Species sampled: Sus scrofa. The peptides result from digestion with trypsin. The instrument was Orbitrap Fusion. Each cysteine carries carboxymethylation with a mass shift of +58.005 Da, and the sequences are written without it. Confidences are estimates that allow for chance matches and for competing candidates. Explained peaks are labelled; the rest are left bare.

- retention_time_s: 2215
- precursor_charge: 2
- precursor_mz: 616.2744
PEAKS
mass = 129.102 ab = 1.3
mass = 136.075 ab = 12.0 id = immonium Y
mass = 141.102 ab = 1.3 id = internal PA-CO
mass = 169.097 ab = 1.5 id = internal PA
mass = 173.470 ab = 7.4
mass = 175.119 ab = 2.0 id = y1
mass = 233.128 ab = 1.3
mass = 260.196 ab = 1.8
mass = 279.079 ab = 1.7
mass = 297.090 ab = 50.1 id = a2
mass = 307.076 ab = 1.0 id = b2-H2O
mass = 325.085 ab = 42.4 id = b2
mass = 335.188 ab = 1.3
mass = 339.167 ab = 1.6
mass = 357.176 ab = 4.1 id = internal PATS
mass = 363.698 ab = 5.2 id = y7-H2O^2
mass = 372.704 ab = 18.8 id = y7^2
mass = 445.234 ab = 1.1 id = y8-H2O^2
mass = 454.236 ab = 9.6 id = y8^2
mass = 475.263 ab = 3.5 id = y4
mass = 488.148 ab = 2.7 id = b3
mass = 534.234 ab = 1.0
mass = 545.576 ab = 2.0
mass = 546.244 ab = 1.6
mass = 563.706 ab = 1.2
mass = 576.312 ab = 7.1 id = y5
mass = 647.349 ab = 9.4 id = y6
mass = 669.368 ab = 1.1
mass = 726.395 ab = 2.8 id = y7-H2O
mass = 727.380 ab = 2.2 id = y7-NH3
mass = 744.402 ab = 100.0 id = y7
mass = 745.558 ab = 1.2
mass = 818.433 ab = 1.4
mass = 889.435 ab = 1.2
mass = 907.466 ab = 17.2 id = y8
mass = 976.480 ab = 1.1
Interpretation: CYYPATSVNR
How sure: near certain
Other contenders: none
PTMs: only the fixed ones
Matched intensity: 91%
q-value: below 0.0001
Neutral mass: 1230.534 Da
Stretches of unproven order: C1-Y2, S7-N9